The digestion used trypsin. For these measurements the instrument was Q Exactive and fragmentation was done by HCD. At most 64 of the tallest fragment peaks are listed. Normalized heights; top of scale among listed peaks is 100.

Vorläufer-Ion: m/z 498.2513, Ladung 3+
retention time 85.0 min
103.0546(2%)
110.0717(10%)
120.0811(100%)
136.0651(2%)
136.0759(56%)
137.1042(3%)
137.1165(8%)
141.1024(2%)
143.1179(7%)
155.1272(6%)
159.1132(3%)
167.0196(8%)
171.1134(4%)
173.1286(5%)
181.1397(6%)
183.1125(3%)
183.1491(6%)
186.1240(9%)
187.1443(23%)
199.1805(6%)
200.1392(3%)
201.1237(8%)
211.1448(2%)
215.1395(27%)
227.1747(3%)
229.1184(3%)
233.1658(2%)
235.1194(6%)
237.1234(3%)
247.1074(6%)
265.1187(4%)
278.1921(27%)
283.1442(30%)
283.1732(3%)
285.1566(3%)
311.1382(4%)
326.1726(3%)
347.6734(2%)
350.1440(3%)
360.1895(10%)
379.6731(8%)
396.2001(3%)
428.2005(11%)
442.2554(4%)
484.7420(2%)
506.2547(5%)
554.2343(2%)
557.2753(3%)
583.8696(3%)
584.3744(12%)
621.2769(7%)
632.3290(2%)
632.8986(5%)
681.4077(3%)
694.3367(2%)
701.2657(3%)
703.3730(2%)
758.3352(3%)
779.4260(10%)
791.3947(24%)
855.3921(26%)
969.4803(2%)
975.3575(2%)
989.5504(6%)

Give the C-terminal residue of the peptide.
That is lysine (K).

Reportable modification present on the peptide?
Yes, this peptide has oxidation on M11 and a heavy SILAC label on K12.

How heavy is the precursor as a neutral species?
The m/z less the proton mass (1.00728), all multiplied by 3, is 1491.732 Da.

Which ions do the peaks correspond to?
H immonium	110.0717
F immonium	120.0811
Y immonium	136.0759
y1-H2O	137.1165
y1	155.1272
IP-CO internal	183.1491
TL-CO internal	187.1443
LI-CO internal	199.1805
IP internal	211.1448
TL internal	215.1395
LI internal	227.1747
PH internal	235.1194
YT-CO internal	237.1234
YT-H2O internal	247.1074
YT internal	265.1187
a2	283.1442
b2	311.1382
y6-CH4SO^2	347.6734
PHD internal	350.1440
y6^2	379.6731
y7-CH4SO^2	396.2001
y7^2	428.2005
y4-CH4SO	442.2554
y8^2	484.7420
y4	506.2547
PHDFG internal	554.2343
y5	621.2769
y6-CH4SO	694.3367
y6	758.3352
y7-CH4SO	791.3947
y7	855.3921
b8-H2O	969.4803

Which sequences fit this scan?
  FYTLIPHDFGM[+15.9949]K[+8.0142]	99%